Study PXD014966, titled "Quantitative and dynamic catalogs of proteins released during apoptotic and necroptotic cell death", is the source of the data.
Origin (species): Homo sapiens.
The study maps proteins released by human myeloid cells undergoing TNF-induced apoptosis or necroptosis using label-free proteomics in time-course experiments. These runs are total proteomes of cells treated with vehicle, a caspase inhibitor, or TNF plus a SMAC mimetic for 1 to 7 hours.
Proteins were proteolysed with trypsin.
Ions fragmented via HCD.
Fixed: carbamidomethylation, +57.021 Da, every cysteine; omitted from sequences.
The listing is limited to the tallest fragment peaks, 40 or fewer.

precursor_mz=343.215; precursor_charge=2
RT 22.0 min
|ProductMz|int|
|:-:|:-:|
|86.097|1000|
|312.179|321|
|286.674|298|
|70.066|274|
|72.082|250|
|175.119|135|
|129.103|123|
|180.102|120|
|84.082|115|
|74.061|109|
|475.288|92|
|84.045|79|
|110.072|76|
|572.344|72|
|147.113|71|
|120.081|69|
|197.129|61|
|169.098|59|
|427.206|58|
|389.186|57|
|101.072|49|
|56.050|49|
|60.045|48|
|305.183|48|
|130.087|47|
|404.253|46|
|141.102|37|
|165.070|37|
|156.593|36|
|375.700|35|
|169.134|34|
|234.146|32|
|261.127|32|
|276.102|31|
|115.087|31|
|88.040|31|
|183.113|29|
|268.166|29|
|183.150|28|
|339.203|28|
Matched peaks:
m/z 147.113: y1 +K
m/z 234.146: y2 +S
m/z 305.183: y3 +A
m/z 404.253: y4 +V
m/z 475.288: y5 +A
m/z 572.344: y6 +P
m/z 286.674: y6^2
m/z 129.103: y1-H2O
m/z 130.087: y1-NH3
m/z 183.150: a2
m/z 141.102: int PA-CO
m/z 169.098: int PA
m/z 268.166: int PAV
m/z 339.203: int PAVA
m/z 60.045: imm(S)
m/z 70.066: imm(P)
m/z 72.082: imm(V)
m/z 84.082: imm(K-NH3)
m/z 86.097: imm(L/I)
Candidate peptides: {"LPAVASK": "99%"}
Modifications: none; Formula: C31H56N8O9; Theoretical neutral mass: 684.4170 Da; Share of listed intensity explained: 65%; Bond coverage: 6 of 6; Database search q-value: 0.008; Protein: Phosphoribosylformylglycinamidine synthase (PFAS, O15067); Residues: 671-677; Residues whose order the peaks leave open: none